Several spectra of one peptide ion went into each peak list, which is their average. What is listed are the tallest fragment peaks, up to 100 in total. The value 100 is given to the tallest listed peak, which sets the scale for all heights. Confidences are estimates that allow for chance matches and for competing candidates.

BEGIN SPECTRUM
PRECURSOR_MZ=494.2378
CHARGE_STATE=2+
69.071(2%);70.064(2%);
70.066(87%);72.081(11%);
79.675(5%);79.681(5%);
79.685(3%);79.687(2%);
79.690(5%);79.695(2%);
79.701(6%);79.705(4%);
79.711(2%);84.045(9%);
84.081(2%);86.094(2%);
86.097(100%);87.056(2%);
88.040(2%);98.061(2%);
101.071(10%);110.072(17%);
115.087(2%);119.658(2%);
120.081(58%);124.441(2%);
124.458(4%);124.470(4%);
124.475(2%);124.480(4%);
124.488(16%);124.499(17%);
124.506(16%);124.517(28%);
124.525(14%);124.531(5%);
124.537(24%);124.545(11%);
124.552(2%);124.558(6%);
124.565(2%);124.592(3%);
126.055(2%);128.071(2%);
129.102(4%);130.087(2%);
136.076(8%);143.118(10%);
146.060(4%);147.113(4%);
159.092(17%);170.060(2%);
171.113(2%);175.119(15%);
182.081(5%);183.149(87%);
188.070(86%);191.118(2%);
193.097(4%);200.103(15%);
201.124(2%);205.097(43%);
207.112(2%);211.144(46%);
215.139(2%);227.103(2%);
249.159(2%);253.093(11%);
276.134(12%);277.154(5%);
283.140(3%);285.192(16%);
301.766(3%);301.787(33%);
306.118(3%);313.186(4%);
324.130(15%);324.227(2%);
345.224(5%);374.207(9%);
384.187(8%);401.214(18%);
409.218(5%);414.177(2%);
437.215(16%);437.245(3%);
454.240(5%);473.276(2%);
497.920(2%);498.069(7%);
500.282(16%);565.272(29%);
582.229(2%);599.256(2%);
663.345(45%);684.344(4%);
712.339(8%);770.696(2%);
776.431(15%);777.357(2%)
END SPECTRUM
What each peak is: [(205.097, "y1"), (276.134, "y2"), (253.093, "b2"), (324.130, "b3"), (437.215, "b4"), (565.272, "b5"), (283.140, "b5++"), (712.339, "b6"), (306.118, "b3-H2O"), (409.218, "a4"), (684.344, "a6"), (313.186, "internal AIQ"), (84.045, "imm(Q-NH3)"), (86.097, "imm(L/I)"), (88.040, "imm(D)"), (101.071, "imm(Q)"), (110.072, "imm(H)"), (120.081, "imm(F)"), (159.092, "imm(W)")]
Best hit: HDAIQFAW 99%
Modified residues: none; Taxon: Escherichia coli; Stretches of unproven order: H1-D2

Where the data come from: The sample originates from Escherichia coli. Fragmentation used: HCD.